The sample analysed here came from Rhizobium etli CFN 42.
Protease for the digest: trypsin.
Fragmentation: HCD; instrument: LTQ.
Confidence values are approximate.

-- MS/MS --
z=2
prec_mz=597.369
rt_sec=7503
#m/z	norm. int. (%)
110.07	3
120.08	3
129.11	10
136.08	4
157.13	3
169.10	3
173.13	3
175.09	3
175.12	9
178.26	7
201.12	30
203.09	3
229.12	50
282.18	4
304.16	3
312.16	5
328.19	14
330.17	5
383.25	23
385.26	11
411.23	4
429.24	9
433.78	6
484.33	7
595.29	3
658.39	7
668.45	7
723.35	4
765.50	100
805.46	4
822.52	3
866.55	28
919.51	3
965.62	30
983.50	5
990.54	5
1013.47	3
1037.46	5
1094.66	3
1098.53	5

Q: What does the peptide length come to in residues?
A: 11 residues.

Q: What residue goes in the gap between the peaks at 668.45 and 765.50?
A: Gap of 97.05 observed, consistent with residue mass 97.05 for proline (P).

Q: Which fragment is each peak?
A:
mz,ion
175.12,y1 +R
385.26,y3 +PL
484.33,y4 +V
668.45,y6 +AL
765.50,y7 +P
383.25,y7++
866.55,y8 +T
433.78,y8++
965.62,y9 +V
1094.66,y10 +E
229.12,b2 +VE
328.19,b3 +V
429.24,b4 +T
411.23,b4-H2O
201.12,a2
169.10,internal PA
282.18,internal PAL
312.16,internal EVT-H2O
330.17,internal EVT

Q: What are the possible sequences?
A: VEVTPALVPLR
Confidence: confident, 99%
Apparently also in the isolation window: AMANFGLAELR [z=2] - b2 203.09, y6 658.39, y7 805.46, y8 919.51, y9 990.54